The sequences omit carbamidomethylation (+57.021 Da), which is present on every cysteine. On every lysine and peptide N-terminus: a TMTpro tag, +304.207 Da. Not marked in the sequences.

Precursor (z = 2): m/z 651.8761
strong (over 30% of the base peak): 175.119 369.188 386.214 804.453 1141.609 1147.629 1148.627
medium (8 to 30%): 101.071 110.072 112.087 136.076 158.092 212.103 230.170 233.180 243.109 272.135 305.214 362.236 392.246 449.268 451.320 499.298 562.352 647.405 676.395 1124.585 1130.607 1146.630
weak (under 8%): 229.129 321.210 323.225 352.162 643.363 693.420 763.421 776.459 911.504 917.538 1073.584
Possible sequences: {"SGLNQIPNR": "99%"}
Formula: C49[13C]7H96N16[15N]2O17 | Intensity explained: 41% | Bond coverage: 7 of 8 | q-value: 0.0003 | Protein: Pre-mRNA-processing-splicing factor 8 (PRPF8, Q6P2Q9) | Location: 1524-1532 | Neutral mass: 1301.738 Da | Order not shown by the fragments: P7-N8
Assignments: 175.119 (y1+) | 386.214 (y3+) | 369.188 (y3-NH3+) | 804.453 (b5+) | 305.214 (cleaved tag) | 676.395 (b4+) | 562.352 (b3+) | 449.268 (b2+) | 272.135 (y2-NH3+) | 158.092 (y1-NH3+) | 112.087 (immonium R-NH3) | 101.071 (immonium Q) | 499.298 (y4+) | 392.246 (b1+) | 917.538 (b6+) | 911.504 (y8+) | 776.459 (a5+) | 643.363 (prec-NH3++)

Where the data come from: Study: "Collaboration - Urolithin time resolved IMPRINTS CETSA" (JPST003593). Taxon: Homo sapiens. HEK293 cells treated, heat-challenged (IMPRINTS-CETSA), soluble proteins digested, TMT16-labelled, pooled and fractionated offline; fractions analysed by LC-MS/MS on a Q Exactive. Conditions of this sample: strain: HEK293; material: cells; fraction: 8. Digestion enzyme: trypsin. Precursors were fragmented using HCD; instrument: Q Exactive.